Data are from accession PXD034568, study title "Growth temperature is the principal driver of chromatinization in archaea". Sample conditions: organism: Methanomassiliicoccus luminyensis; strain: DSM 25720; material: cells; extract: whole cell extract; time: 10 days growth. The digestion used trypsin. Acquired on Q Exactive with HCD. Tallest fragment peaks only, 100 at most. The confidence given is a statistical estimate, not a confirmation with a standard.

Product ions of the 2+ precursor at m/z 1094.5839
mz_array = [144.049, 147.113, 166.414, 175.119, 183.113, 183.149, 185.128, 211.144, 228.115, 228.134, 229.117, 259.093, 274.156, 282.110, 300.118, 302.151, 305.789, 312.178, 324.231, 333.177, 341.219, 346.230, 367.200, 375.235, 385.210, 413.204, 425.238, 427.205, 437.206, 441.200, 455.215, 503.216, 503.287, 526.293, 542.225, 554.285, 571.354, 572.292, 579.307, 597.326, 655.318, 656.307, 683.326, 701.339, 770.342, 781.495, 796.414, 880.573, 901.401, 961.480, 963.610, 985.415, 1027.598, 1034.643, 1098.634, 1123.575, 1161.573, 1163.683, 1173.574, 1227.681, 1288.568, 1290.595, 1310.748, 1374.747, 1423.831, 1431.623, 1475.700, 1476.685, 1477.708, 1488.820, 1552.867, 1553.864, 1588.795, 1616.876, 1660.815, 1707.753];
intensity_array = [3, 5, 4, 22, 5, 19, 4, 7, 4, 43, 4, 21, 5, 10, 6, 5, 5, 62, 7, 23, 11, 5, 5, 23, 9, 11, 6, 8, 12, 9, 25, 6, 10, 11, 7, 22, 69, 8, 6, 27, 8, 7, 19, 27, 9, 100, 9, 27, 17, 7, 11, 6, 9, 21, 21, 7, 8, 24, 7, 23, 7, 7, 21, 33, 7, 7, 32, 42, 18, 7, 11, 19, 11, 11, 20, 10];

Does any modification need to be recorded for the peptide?
Yes, it bears oxidation on M11.

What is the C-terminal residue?
Arginine (R).

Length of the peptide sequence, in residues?
It has 19 residues.

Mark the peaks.
y(1)+ +R at 175.119 | y(3)+ +TV at 375.235 | y(5)+ +PV at 571.354 | y(7)+ +PI at 781.495 | y(8)+ +V at 880.573 | y(9)+ +M[+15.9949] at 1027.598 | y(10)+ +A at 1098.634 | y(11)+ +E at 1227.681 | y(12)+ +F at 1374.747 | y(14)+ +EL at 1616.876 | b(2)+ +EE at 259.093 | b(5)+ +ITV at 572.292 | b(6)+ +E at 701.339 | b(8)+ +LF at 961.480 | b(10)+ +EA at 1161.573 | y(10)-CH4SO+ at 1034.643 | y(11)-CH4SO+ at 1163.683 | y(12)-CH4SO+ at 1310.748 | y(13)-CH4SO+ at 1423.831 | y(14)-CH4SO+ at 1552.867 | b(4)-H2O+ at 455.215 | b(5)-H2O+ at 554.285 | b(6)-H2O+ at 683.326 | b(7)-H2O+ at 796.414 | b(11)-H2O+ at 1290.595 | PI-CO internal at 183.149 | PI internal at 211.144 | VE internal at 229.117 | y(14)-CH4SO+ isotope at 1553.864

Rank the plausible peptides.
EEITVELFEAM[+15.9949]VPIPVTVR
Match probability: 99%

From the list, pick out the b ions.
b2, b5, b6, b8 and b10.

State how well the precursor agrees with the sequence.
The calculated value is m/z 1094.5821, and the resulting error is +1.6 ppm.

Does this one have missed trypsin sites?
No, none.

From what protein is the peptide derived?
Transcription elongation factor Spt5 (spt5, R9TC42, Methanomassiliicoccus intestinalis), residues 262 to 280 (not unique: other genes encoding it, 1).